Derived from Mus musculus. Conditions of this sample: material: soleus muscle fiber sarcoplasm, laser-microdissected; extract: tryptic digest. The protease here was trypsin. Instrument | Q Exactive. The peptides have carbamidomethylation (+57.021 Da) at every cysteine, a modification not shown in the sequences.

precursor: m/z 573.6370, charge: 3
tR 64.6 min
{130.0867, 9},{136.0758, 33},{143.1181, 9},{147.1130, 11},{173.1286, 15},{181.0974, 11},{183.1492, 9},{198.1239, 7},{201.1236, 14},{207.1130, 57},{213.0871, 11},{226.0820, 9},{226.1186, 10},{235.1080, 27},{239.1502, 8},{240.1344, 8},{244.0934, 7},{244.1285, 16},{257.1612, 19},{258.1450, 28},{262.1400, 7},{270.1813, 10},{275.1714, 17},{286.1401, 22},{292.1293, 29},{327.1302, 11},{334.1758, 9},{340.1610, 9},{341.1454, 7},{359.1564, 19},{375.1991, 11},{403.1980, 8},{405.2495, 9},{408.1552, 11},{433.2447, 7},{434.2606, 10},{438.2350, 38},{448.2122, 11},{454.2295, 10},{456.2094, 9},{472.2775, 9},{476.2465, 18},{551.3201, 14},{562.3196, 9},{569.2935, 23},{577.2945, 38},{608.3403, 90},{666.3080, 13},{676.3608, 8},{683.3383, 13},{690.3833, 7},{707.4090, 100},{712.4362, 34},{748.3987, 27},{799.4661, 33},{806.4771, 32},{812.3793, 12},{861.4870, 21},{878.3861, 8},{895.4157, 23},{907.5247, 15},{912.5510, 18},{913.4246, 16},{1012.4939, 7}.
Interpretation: N(+0.98)KDPLNETVVGLYQK
Chance of being right: 98%
Other contenders: none in contention
Monoisotopic mass: 1717.8887 Da | Error: +0.3 ppm | Intensity explained: 61% | Backbone bonds with an ion: 13 of 14 | Precursor neutral mass: 1717.889 Da
Ion assignments: 130.0867 -> y1-NH3, 136.0758 -> immonium Y, 147.1130 -> y1, 173.1286 -> internal TV-CO, 201.1236 -> internal TV, 213.0871 -> internal DP, 226.0820 -> internal NE-H2O, 226.1186 -> b2-H2O, 244.0934 -> internal NE, 244.1285 -> b2, 257.1612 -> y2-H2O, 258.1450 -> y2-NH3, 270.1813 -> internal VGL, 275.1714 -> y2, 292.1293 -> internal YQ, 334.1758 -> internal GLY, 341.1454 -> b3-H2O, 359.1564 -> b3, 433.2447 -> internal VGLY, 438.2350 -> y3, 448.2122 -> b8-H2O^2, 454.2295 -> internal PLNE, 456.2094 -> b4, 551.3201 -> y4, 569.2935 -> b5, 608.3403 -> y5, 666.3080 -> b6-NH3, 683.3383 -> b6, 690.3833 -> y6-NH3, 707.4090 -> y6, 806.4771 -> y7, 812.3793 -> b7, 895.4157 -> b8-H2O, 907.5247 -> y8, 913.4246 -> b8, 1012.4939 -> b9